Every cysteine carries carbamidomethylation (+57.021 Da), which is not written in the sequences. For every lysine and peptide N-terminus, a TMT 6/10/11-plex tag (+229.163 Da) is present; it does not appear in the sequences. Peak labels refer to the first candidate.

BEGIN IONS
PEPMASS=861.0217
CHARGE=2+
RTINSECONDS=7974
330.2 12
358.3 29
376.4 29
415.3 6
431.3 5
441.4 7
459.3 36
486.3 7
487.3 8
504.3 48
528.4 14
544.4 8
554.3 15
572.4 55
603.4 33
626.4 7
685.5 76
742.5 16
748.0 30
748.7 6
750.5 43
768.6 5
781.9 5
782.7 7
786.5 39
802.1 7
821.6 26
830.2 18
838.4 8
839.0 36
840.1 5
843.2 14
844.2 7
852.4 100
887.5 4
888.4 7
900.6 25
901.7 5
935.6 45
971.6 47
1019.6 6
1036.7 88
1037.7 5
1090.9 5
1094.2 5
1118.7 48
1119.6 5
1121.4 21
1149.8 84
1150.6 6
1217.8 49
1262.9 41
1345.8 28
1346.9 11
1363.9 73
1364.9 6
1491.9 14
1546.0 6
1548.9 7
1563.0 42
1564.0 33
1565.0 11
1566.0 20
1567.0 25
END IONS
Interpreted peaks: 376.4: y1 | 504.3: y2 | 603.4: y3 | 750.5: y4 | 821.6: y5 | 935.6: y6 | 1036.7: y7 | 1149.8: y8 | 1262.9: y9 | 1363.9: y10 | 358.3: b1 | 459.3: b2 | 572.4: b3 | 685.5: b4 | 786.5: b5 | 900.6: b6 | 971.6: b7 | 1118.7: b8 | 1217.8: b9 | 1345.8: b10 | 486.3: y2-H2O | 487.3: y2-NH3 | 1019.6: y7-NH3 | 441.4: b2-H2O | 554.3: b3-H2O | 768.6: b5-H2O | 330.2: a1 | 431.3: a2 | 544.4: a3 | 852.4: parent-H2O++ | 901.7: b6 iso1 | 1037.7: y7 iso1 | 1119.6: b8 iso1 | 1150.6: y8 iso1 | 1364.9: y10 iso1
Sequences that fit: {"QTLLTNAFVQK": 0.99}
Theoretical neutral mass: 1720.0289 Da
Precursor error: -0.0 ppm
Explained intensity: 74%
Bonds covered: 10 of 10
Taxon: Homo sapiens
Measured neutral mass: 1720.029 Da

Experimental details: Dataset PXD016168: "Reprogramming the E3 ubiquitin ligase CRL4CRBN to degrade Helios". The sample was sourced from Homo sapiens. Proteolytic enzyme: trypsin. Fragmentation: CID; instrument: Orbitrap Fusion Lumos. MS2 resolution: low (0.5 m/z tolerance).